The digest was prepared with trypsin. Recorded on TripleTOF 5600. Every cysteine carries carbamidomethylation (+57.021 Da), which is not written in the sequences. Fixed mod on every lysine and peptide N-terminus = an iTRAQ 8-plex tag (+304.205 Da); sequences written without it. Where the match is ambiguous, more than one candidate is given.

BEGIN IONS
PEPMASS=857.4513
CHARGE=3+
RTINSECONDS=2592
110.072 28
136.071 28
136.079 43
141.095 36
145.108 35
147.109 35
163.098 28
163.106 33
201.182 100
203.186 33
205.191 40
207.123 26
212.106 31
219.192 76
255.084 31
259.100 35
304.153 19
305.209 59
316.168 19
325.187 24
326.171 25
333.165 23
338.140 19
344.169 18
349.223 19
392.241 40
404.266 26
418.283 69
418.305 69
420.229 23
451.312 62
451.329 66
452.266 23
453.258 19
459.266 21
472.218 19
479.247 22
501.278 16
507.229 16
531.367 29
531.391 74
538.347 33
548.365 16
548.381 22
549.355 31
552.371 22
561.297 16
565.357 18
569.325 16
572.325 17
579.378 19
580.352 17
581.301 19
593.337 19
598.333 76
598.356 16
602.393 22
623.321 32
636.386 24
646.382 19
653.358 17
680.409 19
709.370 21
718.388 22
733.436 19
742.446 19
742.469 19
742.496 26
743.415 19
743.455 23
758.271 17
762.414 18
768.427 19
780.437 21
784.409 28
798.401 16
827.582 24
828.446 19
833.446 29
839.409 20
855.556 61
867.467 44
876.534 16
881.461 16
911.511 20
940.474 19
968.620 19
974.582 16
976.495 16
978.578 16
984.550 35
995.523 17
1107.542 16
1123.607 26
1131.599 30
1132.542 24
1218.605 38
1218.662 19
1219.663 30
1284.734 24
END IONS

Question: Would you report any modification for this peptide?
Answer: Modifications to report: none.

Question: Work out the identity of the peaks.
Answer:
mz,ion
451.312,y1+ +K
580.352,y2+ +E
709.370,y3+ +E
780.437,y4+ +A
867.467,y5+ +S
995.523,y6+ +Q
1123.607,y8+ +GA
418.305,b1+ +L
531.391,b2+ +L
742.469,b4+ +PN
855.556,b5+ +L
968.620,b6+ +L
1284.734,b9+ +MQG
762.414,y4-H2O+
305.209,intact tag

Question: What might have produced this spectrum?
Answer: LLPNLLMQGYGAQSAEEK (confidence 99%)

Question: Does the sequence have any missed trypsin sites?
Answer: Missed cleavages: none.